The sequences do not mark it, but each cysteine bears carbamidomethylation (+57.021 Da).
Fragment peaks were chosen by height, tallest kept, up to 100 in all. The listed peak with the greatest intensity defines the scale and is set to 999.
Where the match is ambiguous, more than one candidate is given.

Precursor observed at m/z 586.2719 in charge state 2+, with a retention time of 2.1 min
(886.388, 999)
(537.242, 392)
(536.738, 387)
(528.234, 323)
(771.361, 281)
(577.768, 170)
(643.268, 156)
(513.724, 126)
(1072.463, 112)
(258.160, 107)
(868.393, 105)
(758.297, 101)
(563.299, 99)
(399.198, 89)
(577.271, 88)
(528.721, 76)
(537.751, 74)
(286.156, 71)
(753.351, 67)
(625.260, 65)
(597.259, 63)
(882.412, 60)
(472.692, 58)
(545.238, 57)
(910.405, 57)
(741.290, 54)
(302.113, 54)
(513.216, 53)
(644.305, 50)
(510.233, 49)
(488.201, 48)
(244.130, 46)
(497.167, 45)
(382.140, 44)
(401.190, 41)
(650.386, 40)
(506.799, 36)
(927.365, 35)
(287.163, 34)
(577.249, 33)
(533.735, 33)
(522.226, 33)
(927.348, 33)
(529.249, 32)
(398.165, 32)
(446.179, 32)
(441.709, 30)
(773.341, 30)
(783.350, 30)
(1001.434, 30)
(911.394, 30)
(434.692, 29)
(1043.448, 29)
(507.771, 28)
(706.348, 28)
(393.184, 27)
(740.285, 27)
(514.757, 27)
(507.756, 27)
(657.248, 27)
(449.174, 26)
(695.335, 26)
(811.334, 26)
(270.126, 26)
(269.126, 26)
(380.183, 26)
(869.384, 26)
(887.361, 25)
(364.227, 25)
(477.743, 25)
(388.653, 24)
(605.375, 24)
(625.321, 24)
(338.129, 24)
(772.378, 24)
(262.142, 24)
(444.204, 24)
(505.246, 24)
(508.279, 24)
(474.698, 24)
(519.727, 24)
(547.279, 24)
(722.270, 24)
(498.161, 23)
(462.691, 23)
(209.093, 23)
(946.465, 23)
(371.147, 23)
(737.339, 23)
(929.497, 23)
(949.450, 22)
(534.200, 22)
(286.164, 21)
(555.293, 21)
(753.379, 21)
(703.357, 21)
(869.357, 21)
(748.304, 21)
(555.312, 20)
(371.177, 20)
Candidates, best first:
- VWDKDEHDK [almost certain, 99%]
Measured neutral mass: 1170.529 Da
Explained peaks: 886.388 = y7 | 537.242 = y8^2+i | 536.738 = y8^2 | 528.234 = y4 | 771.361 = y6 | 577.768 = parent-17^2 | 643.268 = y5 | 1072.463 = y8 | 258.160 = a2 | 868.393 = y7-18 | 399.198 = y3 | 577.271 = parent-18^2 | 286.156 = b2 | 753.351 = y6-18 | 625.260 = y5-18 | 882.412 = a7 | 545.238 = WDKD internal | 910.405 = b7 | 302.113 = WD internal | 513.216 = b8^2 | 644.305 = b5 | 510.233 = y4-18 | 488.201 = DKDE internal | 244.130 = y2-18 | 401.190 = b3 | 773.341 = b6 | 434.692 = y7-18^2 | 262.142 = y2 | 869.357 = y7-17

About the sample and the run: The sample analysed here came from Adineta vaga. Sample details: material: whole animal soluble protein extract. Proteins were subjected to digestion with trypsin. The measurements were made on timsTOF Pro.